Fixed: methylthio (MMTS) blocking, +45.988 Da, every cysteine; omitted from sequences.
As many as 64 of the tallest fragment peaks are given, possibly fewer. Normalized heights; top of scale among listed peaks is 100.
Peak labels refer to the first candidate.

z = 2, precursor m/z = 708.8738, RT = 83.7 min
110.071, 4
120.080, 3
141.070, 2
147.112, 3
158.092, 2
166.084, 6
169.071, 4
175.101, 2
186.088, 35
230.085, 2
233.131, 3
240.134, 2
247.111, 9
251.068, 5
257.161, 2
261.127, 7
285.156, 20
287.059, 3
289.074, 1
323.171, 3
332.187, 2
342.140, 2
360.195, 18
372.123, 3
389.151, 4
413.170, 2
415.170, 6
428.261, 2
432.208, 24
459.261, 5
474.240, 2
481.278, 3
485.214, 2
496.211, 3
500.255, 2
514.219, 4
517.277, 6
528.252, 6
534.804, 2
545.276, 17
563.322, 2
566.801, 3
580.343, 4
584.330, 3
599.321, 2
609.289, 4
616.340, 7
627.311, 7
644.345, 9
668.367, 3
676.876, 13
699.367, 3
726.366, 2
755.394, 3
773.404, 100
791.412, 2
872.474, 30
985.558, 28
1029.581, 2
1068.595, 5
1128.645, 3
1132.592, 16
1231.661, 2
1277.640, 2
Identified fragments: 147.112 = y1, 158.092 = a2, 186.088 = b2, 233.131 = internal M(+15.99)L-28, 247.111 = internal VM(+15.99), 257.161 = a3, 261.127 = internal M(+15.99)L, 285.156 = b3, 360.195 = internal VM(+15.99)L, 413.170 = internal PEDA, 415.170 = b4-17, 459.261 = internal VM(+15.99)LV, 474.240 = internal NVM(+15.99)L, 481.278 = b5-64, 517.277 = a5, 528.252 = b5-17, 534.804 = y10-64^2+, 545.276 = b5, 566.801 = y10^2+, 580.343 = b6-64, 616.340 = y11^2+, 644.345 = b6, 676.876 = precursor-64^2+, 755.394 = y7-18, 773.404 = y7, 872.474 = y8, 985.558 = y9, 1068.595 = y10-64, 1132.592 = y10, 1231.661 = y11
Possible peptides:
1. ANVM(+15.99)LVPEDATIK: secure, 99%
Theoretical neutral mass: 1415.7330 Da
Cleavages seen: 6 of 12
From protein: Venom allergen/ancylostoma secreted protein-like 7 isoform 2 (G4XWX5)
Taxon: Heligmosomoides polygyrus
Precursor neutral mass: 1415.733 Da

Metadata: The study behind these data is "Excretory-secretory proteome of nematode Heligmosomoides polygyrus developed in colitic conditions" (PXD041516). The biological material was derived from Heligmosomoides polygyrus bakeri. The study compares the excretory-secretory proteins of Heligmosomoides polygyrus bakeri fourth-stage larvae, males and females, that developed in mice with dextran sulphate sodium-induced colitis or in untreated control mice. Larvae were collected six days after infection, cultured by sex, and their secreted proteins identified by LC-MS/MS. Sample conditions: material: excretory-secretory products; time: L4 stage (6 days post infection). The proteins were cleaved with trypsin. For these measurements the instrument was LTQ Orbitrap Elite.